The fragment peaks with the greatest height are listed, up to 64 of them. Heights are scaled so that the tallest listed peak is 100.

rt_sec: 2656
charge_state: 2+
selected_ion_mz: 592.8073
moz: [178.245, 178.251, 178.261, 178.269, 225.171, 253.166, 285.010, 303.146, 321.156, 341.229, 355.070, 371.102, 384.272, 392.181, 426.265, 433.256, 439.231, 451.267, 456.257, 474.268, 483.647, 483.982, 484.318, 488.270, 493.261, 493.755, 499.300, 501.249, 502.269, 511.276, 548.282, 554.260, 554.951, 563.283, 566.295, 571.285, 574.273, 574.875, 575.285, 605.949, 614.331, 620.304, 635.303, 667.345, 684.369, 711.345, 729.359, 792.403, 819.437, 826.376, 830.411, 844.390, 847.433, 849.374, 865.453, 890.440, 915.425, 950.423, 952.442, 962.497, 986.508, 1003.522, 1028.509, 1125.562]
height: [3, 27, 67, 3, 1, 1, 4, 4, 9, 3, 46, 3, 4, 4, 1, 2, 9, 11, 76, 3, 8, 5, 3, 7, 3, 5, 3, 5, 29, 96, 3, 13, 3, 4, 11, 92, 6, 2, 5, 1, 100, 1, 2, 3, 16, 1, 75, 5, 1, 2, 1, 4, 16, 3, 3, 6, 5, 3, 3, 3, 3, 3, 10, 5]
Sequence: RLADDLYRY (confident, 99%)
Chemical formula: C53H81N15O16
Precursor error: +1.2 ppm
Matched intensity: 57%
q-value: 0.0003
Species: Homo sapiens
Neutral mass: 1183.600 Da
Residues whose order the peaks leave open: none
Interpreted peaks: y4 at 614.331 | b5 at 571.285 | b4 at 456.257 | y5 at 729.359 | b8++ at 502.269 | b7 at 847.433 | b6 at 684.369 | b5-NH3 at 554.260 | y8 at 1028.509 | y2-NH3 at 321.156 | b4-NH3 at 439.231 | y7 at 915.425 | b8-NH3++ at 493.755 | y3 at 501.249 | y6 at 844.390 | int(DLY) at 392.181 | b6-NH3 at 667.345 | b8-NH3 at 986.508 | b8-H2O++ at 493.261 | int(DLYR) at 548.282 | b3 at 341.229 | y6-H2O at 826.376 | int(LYR) at 433.256 | a7 at 819.437 | b2-NH3 at 253.166 | y5-H2O at 711.345 | b7-NH3 at 830.411

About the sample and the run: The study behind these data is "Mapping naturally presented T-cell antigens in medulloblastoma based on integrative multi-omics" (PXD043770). Source species: Homo sapiens. Recorded for this sample: material: brain tumor tissue; clinical group: medulloblastoma; extract: HLA class I immunoprecipitation (W6/32). A protease was not used on the sample before the peptides were measured. Instrument: Orbitrap Fusion Lumos, CID.